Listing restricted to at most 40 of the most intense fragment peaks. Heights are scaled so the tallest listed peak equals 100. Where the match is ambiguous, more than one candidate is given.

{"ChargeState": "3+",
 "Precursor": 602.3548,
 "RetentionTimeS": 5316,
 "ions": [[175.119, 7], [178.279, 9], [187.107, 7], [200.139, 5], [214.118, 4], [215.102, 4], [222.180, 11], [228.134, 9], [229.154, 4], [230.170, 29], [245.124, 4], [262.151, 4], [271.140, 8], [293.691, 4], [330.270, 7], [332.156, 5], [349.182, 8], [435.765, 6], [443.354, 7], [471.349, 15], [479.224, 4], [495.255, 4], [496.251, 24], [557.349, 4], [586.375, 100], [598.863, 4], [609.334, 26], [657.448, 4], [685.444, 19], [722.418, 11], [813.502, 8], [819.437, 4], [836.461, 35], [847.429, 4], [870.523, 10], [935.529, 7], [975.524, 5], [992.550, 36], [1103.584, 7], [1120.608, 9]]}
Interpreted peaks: 175.12 (y1); 262.15 (y2); 349.18 (y3); 496.25 (y4); 609.33 (y5); 722.42 (y6); 836.46 (y7); 935.53 (y8); 992.55 (y9); 1120.61 (y10); 471.35 (b2); 586.38 (b3); 293.69 (b3^2); 685.44 (b4); 813.50 (b5); 870.52 (b6); 435.77 (b6^2); 598.86 (b9^2); 245.12 (y2-NH3); 332.16 (y3-NH3); 479.22 (y4-NH3); 819.44 (y7-NH3); 975.52 (y9-NH3); 1103.58 (y10-NH3); 330.27 (a1); 443.35 (a2); 657.45 (a4); 187.11 (int(DV-CO)); 200.14 (int(VQ-CO)); 214.12 (int(VN)); 215.10 (int(DV)); 228.13 (int(VQ)); 271.14 (int(GVN)); 230.17 (tag ion)
Candidate: (tmt)-KIDVQGVNLLFSSR [possible, 55%]; K(tmt)IDVQGVNLLFSSR [possible, 45%]
The fragments leave the site open.
Measured neutral mass: 1804.043 Da

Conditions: The study's record names Canis lupus familiaris and Angiostrongylus vasorum. Recorded for this sample: material: serum; health: healthy; tmt channels: Angiostrongylus vasorum ESP-treated and PBS control, 5 dogs each; extract: post-polymer N-terminal peptides (TAILS). The digesting enzyme was trypsin. Fragmentation was carried out by HCD, with Orbitrap Fusion Lumos as the instrument.